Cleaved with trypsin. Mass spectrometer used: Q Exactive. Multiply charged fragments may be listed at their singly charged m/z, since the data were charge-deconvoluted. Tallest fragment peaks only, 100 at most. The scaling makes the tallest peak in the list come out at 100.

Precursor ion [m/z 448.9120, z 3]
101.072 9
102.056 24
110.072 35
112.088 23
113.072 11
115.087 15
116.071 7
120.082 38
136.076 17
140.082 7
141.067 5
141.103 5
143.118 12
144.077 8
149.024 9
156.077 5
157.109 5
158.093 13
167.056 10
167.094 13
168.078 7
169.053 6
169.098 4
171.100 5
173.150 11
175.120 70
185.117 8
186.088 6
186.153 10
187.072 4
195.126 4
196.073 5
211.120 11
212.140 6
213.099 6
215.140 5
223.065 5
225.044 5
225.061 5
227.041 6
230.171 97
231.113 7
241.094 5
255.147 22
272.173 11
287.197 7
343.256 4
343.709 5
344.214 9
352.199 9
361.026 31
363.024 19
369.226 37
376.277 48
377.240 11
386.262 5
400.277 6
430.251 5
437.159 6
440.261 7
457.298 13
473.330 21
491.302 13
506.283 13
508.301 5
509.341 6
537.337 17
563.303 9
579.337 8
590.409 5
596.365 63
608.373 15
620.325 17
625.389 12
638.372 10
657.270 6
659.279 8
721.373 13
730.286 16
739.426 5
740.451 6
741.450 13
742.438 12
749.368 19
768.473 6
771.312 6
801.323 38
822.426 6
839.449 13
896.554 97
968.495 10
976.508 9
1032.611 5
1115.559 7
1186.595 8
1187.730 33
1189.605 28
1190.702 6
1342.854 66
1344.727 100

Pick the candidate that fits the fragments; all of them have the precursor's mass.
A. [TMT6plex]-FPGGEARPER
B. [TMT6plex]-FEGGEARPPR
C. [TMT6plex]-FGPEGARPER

Answer: B, [TMT6plex]-FEGGEARPPR. Matched b and y ions by option: 3 for A, 13 for B and 3 for C.

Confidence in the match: almost certain, 99%
Peak labels:
* 175.12 = y1
* 272.17 = y2
* 369.23 = y3
* 185.12 = y3^2
* 596.37 = y5
* 839.45 = y8
* 968.50 = y9
* 377.24 = b1
* 506.28 = b2
* 563.30 = b3
* 620.33 = b4
* 749.37 = b5
* 976.51 = b7
* 157.11 = y1-18
* 158.09 = y1-17
* 255.15 = y2-17
* 352.20 = y3-17
* 508.30 = y4-17
* 579.34 = y5-17
* 822.43 = y8-17
* 721.37 = a5
* 1344.73 = precursor
* 102.06 = Imm-E
* 112.09 = Imm-R-17
* 120.08 = Imm-F
* 230.17 = intact tag